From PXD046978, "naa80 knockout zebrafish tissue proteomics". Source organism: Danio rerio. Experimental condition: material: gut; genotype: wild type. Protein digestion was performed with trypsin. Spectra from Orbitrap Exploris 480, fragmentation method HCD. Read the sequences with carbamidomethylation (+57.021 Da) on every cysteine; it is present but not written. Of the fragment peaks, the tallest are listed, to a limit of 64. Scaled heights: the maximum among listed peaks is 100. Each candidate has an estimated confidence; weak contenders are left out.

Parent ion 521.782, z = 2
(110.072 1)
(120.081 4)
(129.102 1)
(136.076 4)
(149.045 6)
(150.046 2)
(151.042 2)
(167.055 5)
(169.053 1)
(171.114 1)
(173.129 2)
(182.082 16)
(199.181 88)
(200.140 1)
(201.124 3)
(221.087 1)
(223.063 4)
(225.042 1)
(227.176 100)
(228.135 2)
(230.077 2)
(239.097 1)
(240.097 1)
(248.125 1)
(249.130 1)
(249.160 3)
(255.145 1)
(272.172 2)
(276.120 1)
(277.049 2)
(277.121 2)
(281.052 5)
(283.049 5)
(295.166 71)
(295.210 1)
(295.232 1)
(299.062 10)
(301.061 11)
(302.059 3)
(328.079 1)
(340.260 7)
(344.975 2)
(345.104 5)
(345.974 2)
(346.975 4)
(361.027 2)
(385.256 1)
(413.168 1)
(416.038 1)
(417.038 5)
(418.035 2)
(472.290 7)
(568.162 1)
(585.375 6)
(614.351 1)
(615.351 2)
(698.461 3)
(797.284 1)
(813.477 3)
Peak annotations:
272.172,y2 +PR
385.256,y3 +L
472.290,y4 +S
585.375,y5 +I
698.461,y6 +L
813.477,y7 +D
230.077,b2 +DN
345.104,b3 +D
255.145,y2-NH3
228.135,y4-NH3++
328.079,b3-NH3
Top candidate: DNDLISLPR (fairly confident)
Formula: C44H75N13O16
Theoretical neutral mass: 1041.5455 Da
Bonds covered: 6 of 8
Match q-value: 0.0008
Source protein: Ras suppressor protein 1 (rsu1, A0A8M9PGI2)
Measured neutral mass: 1041.549 Da